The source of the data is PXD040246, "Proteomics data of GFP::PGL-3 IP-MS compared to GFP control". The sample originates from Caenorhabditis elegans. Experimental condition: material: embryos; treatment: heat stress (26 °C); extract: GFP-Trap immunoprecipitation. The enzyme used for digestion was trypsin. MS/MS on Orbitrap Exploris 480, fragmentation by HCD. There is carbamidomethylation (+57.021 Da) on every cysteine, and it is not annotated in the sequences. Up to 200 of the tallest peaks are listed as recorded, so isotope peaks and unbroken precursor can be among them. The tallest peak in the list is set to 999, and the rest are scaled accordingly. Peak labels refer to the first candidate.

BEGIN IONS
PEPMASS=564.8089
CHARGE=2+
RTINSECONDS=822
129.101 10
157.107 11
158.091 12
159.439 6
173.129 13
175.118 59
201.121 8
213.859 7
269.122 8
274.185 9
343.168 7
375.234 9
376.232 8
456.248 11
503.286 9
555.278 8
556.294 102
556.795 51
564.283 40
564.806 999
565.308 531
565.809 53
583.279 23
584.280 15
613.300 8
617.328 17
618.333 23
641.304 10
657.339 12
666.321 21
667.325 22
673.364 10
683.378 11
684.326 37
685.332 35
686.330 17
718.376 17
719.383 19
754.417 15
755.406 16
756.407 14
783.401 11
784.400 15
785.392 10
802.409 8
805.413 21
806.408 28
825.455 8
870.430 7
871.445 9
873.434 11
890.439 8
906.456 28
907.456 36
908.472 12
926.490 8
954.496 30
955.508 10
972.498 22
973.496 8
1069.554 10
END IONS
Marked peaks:
- 157.107: y1-H2O
- 158.091: y1-NH3
- 175.118: y1
- 456.248: b4
- 556.294: parent-NH3 2+
- 556.795: parent-NH3 2+ iso1
- 564.806: parent 2+
- 565.308: parent 2+ iso1
- 565.809: parent 2+ iso2
- 673.364: y6
- 683.378: b6
- 754.417: b7
- 784.400: y7-H2O
- 785.392: y7-NH3
- 802.409: y7
- 825.455: b8
- 873.434: y8
- 954.496: b9
- 972.498: y9
- 973.496: y9 iso1
Ranked matches:
#1 RVAELNAAER (prob. 99%)
PTMs: none; Matched intensity: 76%; Bonds covered: 8 of 9; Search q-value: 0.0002; Source protein: Helicase ATP-binding domain-containing protein (drh-3, Q93413); Location: 920-929; Organism: Caenorhabditis elegans